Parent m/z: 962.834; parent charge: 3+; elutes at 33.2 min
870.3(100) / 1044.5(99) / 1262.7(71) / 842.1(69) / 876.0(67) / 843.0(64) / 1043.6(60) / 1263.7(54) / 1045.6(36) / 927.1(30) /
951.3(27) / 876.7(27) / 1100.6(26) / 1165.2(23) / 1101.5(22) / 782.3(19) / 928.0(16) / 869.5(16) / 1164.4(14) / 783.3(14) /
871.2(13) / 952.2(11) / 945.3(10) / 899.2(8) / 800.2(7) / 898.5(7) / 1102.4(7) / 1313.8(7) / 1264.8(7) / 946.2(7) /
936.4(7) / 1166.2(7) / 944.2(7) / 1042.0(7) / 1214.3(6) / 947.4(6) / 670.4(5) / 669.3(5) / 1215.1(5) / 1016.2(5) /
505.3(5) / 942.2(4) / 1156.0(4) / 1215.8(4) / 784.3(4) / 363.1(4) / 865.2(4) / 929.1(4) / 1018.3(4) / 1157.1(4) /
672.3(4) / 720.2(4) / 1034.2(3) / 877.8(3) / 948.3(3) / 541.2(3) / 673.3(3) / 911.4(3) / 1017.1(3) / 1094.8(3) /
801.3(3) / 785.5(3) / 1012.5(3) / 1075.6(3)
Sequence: FNTPVQIYAPFTYDAVNVIIDAMKR (confidence 0.90)
PTMs: none | Molecular formula: C134H204N32O37S | Theoretical neutral mass: 2885.4786 Da | Intensity explained: 41% | Order not shown by the fragments: F1-N2, Y8-A9, P10-D21, A22-R25
Matched peaks: 363.1 -> b3, 505.3 -> y4, 541.2 -> b5-H2O, 669.3 -> b6-H2O, 782.3 -> b7-H2O, 842.1 -> y22^3, 869.5 -> y15-H2O^2, 876.0 -> y23^3, 927.1 -> y16^2, 945.3 -> y8 or b8-H2O, 1044.5 -> y18^2, 1100.6 -> y19^2, 1164.4 -> y20^2, 1214.3 -> y21^2, 1262.7 -> y22^2

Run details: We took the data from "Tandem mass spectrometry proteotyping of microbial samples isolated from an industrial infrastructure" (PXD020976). Digestion protease: trypsin. Instrument used: LTQ Orbitrap. The fragment scans are low resolution (about ±0.5 m/z).